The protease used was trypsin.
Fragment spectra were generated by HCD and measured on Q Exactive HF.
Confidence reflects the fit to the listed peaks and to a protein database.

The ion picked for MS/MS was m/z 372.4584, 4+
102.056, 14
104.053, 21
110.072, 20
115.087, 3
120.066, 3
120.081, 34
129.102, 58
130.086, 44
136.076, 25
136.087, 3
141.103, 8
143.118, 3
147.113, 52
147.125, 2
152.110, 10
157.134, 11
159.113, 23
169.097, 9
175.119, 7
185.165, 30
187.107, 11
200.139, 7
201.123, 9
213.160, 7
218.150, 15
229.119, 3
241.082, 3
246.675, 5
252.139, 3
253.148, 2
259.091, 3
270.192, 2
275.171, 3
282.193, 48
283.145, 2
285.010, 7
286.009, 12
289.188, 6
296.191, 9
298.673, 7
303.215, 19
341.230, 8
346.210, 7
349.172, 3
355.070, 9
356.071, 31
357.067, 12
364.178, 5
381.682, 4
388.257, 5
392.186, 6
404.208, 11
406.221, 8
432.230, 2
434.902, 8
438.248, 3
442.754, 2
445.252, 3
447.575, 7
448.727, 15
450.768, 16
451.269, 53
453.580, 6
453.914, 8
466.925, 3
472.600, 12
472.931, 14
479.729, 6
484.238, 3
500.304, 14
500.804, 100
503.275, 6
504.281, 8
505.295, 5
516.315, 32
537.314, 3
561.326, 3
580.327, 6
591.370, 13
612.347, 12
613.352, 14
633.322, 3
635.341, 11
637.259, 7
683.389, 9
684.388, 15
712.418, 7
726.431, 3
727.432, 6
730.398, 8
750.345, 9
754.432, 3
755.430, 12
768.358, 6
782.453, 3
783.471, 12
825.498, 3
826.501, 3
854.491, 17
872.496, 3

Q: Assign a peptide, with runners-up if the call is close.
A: ALRLHLYRDSDK (99%)

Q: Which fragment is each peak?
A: y1 (147.113), y3 (349.172), y6^2 (392.186), y7^2 (448.727), y10^3 (434.902), y11^3 (472.600), b3 (341.230), b5 (591.370), b5^2 (296.191), b10^2 (613.352), b11^3 (447.575), y1-H2O (129.102), y1-NH3 (130.086), a2 (157.134), imm H (110.072), imm Y (136.076), y11^3 M+1 (472.931)

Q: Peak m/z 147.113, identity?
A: The annotation at m/z 147.113 is y1, which stands for the last residue (K), charge 1+.